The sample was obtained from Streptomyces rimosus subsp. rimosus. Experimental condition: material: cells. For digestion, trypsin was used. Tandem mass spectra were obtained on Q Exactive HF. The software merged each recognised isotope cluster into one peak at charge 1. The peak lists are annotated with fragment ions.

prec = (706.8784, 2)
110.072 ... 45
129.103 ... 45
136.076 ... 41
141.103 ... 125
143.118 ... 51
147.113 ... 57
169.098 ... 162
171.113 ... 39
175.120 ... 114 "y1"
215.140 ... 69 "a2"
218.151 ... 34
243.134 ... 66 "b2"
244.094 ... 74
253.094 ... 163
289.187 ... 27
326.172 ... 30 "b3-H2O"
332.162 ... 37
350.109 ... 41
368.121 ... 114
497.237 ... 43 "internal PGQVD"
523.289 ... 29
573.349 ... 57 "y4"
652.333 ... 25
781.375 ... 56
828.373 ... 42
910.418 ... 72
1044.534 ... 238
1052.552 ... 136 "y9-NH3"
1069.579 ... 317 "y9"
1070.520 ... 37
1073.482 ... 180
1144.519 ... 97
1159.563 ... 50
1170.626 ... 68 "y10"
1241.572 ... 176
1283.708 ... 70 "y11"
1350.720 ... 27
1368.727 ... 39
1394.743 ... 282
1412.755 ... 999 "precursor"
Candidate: ELTPGQVDELRR
Certainty: very likely, 90%
Mods: none; Theoretical neutral mass: 1411.7419 Da; Precursor error: +0.2 ppm; Share of listed intensity explained: 45%; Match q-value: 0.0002; Species: Streptomyces rimosus; Order not shown by the fragments: P4-D8, E9-R11